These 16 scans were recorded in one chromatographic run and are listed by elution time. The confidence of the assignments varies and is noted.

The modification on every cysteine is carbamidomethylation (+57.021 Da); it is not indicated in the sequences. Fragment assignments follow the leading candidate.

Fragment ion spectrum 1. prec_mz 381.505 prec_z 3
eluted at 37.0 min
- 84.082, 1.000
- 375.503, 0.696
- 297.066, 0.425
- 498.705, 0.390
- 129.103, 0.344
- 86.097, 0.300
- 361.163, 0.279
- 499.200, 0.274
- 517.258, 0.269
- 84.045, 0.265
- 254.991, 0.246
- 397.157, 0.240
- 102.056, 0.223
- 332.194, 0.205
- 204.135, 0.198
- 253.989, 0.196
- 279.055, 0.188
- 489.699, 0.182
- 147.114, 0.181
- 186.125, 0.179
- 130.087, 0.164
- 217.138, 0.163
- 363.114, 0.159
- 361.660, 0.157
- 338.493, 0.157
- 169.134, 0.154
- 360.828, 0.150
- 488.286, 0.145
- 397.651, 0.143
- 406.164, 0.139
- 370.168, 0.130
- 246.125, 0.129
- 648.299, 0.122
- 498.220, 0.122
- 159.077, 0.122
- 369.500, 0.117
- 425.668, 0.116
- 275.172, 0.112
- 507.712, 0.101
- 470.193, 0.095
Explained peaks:
84.05 → immonium E-H2O
84.08 → immonium K-NH3
86.10 → immonium L/I
102.06 → a1
129.10 → y1-H2O
130.09 → y1-NH3
147.11 → y1
186.13 → y2-H2O
204.14 → y2
275.17 → y3
332.19 → y4
338.49 → y10^3
375.50 → prec-H2O^3
498.22 → y10-H2O^2
Ranking:
1. ENTTIVDGAGK with a calcium ion in place of two protons (+37.947 Da) (unlocalised): low

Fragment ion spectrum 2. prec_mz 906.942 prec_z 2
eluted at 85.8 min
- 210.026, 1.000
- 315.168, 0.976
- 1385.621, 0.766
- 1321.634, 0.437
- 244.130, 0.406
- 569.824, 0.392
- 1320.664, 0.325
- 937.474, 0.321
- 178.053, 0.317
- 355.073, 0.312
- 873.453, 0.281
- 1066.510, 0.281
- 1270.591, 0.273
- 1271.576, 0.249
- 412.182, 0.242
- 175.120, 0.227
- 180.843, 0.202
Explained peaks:
175.12 → y1
244.13 → b3
315.17 → b4
1066.51 → y9
1270.59 → y11
1385.62 → y12
Ranking:
1. SGVAIN[Deamidated]GFEGGQM[Oxidation]PLYR: low
2. SGVAINGFEGGQM[Oxidation]PLYR at M+1: very low
3. SGVAINGFEGGQM[Oxidation]PIYR at M+1: very low

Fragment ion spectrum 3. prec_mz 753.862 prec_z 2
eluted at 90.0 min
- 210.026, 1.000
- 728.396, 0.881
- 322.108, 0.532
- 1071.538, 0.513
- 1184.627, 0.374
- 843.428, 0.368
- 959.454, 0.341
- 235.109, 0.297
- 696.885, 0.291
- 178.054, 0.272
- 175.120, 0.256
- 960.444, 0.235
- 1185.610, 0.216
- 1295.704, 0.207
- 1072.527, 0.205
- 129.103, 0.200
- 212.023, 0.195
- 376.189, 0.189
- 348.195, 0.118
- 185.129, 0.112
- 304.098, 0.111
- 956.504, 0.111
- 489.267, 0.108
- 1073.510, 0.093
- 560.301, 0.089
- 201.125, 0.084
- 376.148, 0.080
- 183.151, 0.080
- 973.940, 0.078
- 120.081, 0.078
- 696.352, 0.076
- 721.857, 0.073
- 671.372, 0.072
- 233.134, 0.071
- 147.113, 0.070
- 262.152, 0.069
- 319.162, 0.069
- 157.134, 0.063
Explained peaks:
129.10 → y1-H2O
147.11 → y1
157.13 → int(AL-CO)
185.13 → int(AL)
304.10 → b3-H2O
319.16 → y3
322.11 → b3
376.19 → y4
489.27 → y5
560.30 → y6
728.40 → y8
843.43 → y9
956.50 → y10
1071.54 → y11
1184.63 → y12
Ranking:
1. SSM[Oxidation]IDLDPAALGGDK at M+1: very high

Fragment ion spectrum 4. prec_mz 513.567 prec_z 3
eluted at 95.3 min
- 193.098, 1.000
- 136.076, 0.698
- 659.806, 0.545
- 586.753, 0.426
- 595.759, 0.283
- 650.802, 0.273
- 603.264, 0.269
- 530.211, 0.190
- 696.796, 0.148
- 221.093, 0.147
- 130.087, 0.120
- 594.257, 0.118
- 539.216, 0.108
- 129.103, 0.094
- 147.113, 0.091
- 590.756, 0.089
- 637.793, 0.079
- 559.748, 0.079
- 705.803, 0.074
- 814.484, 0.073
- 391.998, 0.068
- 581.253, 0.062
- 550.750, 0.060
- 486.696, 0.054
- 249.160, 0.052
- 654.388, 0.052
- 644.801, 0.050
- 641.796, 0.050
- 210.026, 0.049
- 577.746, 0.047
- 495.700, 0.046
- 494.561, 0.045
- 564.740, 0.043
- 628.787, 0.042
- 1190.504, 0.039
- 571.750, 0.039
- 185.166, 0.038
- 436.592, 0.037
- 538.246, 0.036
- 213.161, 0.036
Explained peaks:
129.10 → y1-H2O
130.09 → y1-NH3
136.08 → immonium Y
147.11 → y1
193.10 → a2
221.09 → b2
494.56 → y12^3
559.75 → y9^2
594.26 → y10-H2O^2
603.26 → y10^2
650.80 → y11-H2O^2
659.81 → y11^2
Ranking:
1. GYLSPYFVTNPDK + a calcium ion in place of two protons (+37.947 Da) (site open): very low

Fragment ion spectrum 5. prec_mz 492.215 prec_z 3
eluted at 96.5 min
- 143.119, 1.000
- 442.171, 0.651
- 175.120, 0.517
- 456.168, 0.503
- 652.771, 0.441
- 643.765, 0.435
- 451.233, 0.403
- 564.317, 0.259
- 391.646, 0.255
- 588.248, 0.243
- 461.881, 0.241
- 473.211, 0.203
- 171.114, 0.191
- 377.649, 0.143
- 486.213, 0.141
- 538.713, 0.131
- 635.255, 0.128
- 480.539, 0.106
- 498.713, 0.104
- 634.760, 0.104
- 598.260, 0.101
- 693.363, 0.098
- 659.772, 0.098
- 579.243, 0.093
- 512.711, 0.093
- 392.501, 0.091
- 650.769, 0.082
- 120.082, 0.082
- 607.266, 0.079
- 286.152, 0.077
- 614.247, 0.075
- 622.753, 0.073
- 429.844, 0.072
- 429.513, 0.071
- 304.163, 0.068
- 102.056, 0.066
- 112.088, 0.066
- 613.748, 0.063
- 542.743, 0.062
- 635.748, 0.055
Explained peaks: none made
Ranking: no confident match

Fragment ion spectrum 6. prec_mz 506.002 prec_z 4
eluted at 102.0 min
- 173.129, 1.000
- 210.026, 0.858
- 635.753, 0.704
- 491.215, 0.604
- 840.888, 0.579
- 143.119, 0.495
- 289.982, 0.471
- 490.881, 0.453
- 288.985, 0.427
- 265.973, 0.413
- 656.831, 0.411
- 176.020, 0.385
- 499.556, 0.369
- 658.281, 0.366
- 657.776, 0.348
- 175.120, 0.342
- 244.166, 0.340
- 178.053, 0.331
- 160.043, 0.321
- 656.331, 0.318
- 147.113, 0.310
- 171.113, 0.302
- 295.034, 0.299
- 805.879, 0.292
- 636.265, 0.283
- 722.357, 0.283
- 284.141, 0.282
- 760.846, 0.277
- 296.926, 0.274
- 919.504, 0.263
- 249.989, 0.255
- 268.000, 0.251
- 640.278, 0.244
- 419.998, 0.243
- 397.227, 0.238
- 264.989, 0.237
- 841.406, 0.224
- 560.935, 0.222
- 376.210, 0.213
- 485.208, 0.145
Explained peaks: none made
Ranking: no confident match

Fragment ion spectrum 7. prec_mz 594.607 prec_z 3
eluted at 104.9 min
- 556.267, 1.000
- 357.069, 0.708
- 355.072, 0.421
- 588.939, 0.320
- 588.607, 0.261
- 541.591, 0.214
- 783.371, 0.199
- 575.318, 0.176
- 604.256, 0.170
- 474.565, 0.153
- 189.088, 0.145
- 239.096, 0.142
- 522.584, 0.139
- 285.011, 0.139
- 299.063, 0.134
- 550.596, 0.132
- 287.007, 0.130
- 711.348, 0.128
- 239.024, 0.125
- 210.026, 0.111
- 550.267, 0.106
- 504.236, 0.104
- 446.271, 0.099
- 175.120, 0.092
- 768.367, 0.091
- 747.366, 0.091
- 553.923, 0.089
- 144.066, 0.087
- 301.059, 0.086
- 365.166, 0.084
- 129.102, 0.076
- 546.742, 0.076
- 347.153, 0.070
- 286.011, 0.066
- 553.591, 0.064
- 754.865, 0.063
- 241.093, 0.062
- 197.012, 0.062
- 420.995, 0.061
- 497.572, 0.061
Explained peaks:
175.12 → y1
189.09 → a2
446.27 → y4
522.58 → y15^3
556.27 → y16^3
575.32 → y5
588.61 → prec-H2O^3
588.94 → prec-NH3^3
711.35 → y13^2
754.87 → y14^2
783.37 → y15^2
Ranking:
1. DTGSPIMVPVGDETLGR and a calcium ion in place of two protons (+37.947 Da), position not fixed by the fragments: low

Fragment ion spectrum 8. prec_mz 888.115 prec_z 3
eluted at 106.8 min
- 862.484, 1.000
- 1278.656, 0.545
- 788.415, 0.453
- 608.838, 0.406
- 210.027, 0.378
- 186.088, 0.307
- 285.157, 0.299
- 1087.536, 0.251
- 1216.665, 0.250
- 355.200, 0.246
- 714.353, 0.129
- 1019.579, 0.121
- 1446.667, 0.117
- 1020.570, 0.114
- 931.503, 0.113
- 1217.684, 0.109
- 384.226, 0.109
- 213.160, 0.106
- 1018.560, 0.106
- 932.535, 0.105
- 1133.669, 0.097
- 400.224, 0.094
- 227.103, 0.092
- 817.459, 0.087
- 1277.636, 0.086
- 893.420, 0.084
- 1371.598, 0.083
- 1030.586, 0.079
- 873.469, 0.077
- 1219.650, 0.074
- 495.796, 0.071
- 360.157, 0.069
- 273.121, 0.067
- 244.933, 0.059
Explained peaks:
186.09 → b2
227.10 → int(PE)
355.20 → int(PEK)
360.16 → int(PFD)
400.22 → b4
495.80 → y9^2
608.84 → y11^2
714.35 → int(PFDPEK)
788.42 → y14^2
862.48 → y8
873.47 → y16^2
1087.54 → b10
1216.67 → y11
1446.67 → b13
Ranking:
1. ANITCNKN[Deamidated]GIPFDPEKPFVTSGVR: moderate
2. ANITCN[Deamidated]KNGIPFDPEKPFVTSGVR: very low

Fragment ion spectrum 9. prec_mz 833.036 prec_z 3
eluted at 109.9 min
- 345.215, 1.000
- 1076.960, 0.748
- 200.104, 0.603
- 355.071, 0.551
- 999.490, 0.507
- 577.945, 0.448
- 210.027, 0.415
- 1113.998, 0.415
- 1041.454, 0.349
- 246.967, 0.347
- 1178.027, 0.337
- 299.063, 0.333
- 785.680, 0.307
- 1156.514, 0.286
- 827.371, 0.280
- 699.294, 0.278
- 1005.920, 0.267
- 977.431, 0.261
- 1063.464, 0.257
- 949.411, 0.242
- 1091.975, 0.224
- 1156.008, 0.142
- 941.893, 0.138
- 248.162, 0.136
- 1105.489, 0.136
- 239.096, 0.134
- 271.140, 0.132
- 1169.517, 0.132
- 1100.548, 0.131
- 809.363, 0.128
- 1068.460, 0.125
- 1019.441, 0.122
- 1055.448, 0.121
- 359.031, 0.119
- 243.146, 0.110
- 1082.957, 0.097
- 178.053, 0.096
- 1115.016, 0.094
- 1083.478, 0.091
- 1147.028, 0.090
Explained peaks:
200.10 → b3
243.15 → a4
248.16 → y2
271.14 → b4
345.22 → y3
785.68 → y22^3
809.36 → y23^3
827.37 → prec-NH3^3
949.41 → y17^2
999.49 → y9
1063.46 → y19^2
1100.55 → y10
1105.49 → y20-NH3^2
1114.00 → y20^2
1169.52 → y22-NH3^2
1178.03 → y22^2
Ranking:
1. AAGATEVIQNMTGDTPAAWNDPTK with a calcium ion in place of two protons (+37.947 Da); the site is not settled: low

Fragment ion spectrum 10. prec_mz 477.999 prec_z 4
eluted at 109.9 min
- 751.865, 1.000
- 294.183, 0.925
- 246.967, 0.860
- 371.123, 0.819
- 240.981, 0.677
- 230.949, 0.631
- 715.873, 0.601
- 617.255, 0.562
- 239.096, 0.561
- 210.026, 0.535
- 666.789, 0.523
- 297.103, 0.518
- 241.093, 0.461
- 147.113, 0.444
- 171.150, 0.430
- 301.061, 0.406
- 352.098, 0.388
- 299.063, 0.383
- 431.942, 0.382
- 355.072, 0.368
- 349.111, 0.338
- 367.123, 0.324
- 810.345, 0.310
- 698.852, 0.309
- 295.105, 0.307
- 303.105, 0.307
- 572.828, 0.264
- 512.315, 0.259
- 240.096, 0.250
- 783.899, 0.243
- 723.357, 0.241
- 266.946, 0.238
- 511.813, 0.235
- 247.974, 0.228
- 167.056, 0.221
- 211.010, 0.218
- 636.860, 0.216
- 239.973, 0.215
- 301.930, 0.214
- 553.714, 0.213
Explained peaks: none made
Ranking: unassigned

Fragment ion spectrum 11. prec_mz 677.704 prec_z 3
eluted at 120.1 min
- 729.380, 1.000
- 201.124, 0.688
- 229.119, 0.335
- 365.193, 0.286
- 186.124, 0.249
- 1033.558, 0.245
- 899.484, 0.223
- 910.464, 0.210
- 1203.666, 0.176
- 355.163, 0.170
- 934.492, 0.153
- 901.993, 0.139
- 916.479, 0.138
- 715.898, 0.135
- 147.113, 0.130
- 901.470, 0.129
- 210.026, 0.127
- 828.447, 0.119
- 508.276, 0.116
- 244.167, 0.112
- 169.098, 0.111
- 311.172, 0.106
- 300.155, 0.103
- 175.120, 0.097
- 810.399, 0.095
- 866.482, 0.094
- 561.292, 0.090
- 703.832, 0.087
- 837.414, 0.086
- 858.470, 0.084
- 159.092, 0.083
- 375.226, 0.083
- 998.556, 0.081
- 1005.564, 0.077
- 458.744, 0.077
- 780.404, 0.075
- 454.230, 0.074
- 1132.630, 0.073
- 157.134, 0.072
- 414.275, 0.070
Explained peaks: none made
Ranking: no peptide assigned

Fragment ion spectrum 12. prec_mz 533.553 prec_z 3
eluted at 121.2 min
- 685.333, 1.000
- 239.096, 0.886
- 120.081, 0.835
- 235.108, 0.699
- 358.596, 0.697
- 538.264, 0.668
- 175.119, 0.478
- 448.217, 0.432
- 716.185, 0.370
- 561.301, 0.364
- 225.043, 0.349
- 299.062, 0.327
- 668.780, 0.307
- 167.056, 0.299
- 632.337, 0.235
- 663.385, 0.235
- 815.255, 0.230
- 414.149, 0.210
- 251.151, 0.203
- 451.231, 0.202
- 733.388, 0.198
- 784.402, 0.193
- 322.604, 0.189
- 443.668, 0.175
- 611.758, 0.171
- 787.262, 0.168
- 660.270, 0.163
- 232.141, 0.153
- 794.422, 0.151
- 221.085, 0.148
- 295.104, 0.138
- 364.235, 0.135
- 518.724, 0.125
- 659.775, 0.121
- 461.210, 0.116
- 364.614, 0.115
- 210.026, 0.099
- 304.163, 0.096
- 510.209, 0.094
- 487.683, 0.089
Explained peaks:
120.08 → immonium F
175.12 → y1
235.11 → a2
304.16 → y2
451.23 → y3
538.26 → y4
611.76 → y10^2
659.78 → y11-H2O^2
660.27 → y11-NH3^2
668.78 → y11^2
685.33 → y5
716.19 → b6
784.40 → y6
787.26 → a7
815.26 → b7
Ranking:
1. DFNADDVVFSFER, carrying a calcium ion in place of two protons (+37.947 Da) at an undetermined site: high

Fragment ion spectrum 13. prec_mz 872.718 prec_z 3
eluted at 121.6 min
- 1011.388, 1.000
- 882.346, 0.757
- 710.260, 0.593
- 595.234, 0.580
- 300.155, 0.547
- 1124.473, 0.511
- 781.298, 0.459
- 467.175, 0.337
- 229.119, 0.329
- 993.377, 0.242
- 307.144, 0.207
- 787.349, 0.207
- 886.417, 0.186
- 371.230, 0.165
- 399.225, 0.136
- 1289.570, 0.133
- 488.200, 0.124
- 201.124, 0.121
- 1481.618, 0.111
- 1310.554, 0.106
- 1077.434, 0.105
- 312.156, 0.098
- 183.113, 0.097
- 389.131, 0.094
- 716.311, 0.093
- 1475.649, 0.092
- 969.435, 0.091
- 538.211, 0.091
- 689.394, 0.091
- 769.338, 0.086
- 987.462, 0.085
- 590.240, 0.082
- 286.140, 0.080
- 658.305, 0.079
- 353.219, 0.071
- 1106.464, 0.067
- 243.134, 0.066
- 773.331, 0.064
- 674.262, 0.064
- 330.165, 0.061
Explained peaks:
201.12 → a2
229.12 → b2
243.13 → int(LE)
286.14 → int(DAV)
300.16 → b3
307.14 → y2
371.23 → a4
389.13 → int(SDDA)
399.23 → b4
467.18 → y3
538.21 → y4
595.23 → y5
710.26 → y6
716.31 → b7
769.34 → b8-H2O
781.30 → y7
787.35 → b8
882.35 → y8
886.42 → b9
987.46 → b10
993.38 → y9-H2O
1011.39 → y9
1106.46 → y10-H2O
1124.47 → y10
1310.55 → y11
1481.62 → y13
Ranking:
1. LDAVSDDAVTM[Oxidation]GNWLETADGACCK at M+1: high

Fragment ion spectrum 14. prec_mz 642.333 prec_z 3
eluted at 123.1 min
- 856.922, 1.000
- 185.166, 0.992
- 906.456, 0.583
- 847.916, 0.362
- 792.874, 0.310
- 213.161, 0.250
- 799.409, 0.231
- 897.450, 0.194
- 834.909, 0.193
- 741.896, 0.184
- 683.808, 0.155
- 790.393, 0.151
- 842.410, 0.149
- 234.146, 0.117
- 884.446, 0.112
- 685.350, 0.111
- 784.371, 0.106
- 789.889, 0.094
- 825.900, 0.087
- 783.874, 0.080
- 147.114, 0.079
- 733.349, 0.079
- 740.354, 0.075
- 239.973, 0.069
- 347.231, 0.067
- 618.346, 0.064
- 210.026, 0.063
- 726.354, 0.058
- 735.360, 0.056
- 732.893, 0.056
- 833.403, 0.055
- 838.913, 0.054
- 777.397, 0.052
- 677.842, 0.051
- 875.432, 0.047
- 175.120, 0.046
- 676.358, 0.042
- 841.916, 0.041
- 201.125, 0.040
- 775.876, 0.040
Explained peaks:
147.11 → y1
185.17 → a2
201.13 → int(LS)
213.16 → b2
234.15 → y2
347.23 → y3
618.35 → y6
685.35 → y13^2
732.89 → y14-H2O^2
741.90 → y14^2
799.41 → y15^2
847.92 → y16-H2O^2
856.92 → y16^2
897.45 → y17-H2O^2
906.46 → y17^2
Ranking:
1. IVDDLSALTVLEAAELSK, carrying a calcium ion in place of two protons (+37.947 Da) at an undetermined site: high

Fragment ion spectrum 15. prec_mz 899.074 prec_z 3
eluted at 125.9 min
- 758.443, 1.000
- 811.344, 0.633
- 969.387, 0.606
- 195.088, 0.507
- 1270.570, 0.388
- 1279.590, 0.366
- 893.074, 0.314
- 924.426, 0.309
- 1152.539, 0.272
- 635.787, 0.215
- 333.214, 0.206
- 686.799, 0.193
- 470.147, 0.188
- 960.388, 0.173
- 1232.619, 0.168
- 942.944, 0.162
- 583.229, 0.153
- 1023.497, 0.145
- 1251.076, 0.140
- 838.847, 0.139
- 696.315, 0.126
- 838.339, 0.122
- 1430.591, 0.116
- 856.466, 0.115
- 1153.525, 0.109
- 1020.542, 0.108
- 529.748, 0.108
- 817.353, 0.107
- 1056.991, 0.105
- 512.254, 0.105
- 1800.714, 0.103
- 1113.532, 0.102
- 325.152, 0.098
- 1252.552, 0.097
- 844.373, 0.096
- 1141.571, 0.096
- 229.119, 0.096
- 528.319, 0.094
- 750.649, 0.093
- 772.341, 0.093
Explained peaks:
195.09 → b2
229.12 → int(DI)
333.21 → y3
470.15 → b4
512.25 → b9^2
583.23 → b5
635.79 → y11^2
696.32 → b6
758.44 → y7
772.34 → y13^2
811.34 → b7
838.34 → b14^2
838.85 → b14^2+i
893.07 → prec-H2O^3
924.43 → b8
942.94 → y16^2
960.39 → b16-H2O^2
969.39 → b16^2
1020.54 → y9
1023.50 → b9
1056.99 → y18^2
1113.53 → y19^2
1152.54 → b10
1251.08 → y21^2
1252.55 → y11-H2O
1270.57 → y11
1279.59 → y22^2
1430.59 → y12
Ranking:
1. HGCDILDIVELCPDFDPSQISVK plus a calcium ion in place of two protons (+37.947 Da), site not determined: high

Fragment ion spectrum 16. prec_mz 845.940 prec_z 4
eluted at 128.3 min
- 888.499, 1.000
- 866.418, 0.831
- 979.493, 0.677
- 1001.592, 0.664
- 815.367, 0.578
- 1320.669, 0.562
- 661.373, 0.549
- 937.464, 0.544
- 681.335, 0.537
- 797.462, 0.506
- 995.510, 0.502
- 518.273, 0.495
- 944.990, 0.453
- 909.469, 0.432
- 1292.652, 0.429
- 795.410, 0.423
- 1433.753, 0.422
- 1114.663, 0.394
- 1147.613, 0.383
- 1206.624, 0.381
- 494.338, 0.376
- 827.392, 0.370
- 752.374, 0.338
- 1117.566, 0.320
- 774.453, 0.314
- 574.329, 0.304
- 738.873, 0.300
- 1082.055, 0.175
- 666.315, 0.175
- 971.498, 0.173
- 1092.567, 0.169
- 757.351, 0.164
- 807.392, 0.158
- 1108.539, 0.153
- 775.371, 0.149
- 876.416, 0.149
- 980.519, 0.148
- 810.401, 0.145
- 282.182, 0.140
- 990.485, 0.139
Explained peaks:
518.27 → y5
681.34 → y6
752.37 → y7
775.37 → b8-H2O
866.42 → y8
876.42 → b9-H2O
971.50 → y19-NH3^2
979.49 → y9
1092.57 → y10
1206.62 → y12
1320.67 → y13
1433.75 → y14
Ranking:
1. TTTTSMVATLLDAGGLDPTVINGGIINAYGTNAR at M+2: high

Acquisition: Cleavage enzyme: trypsin. Measurements were performed with Q Exactive as the instrument.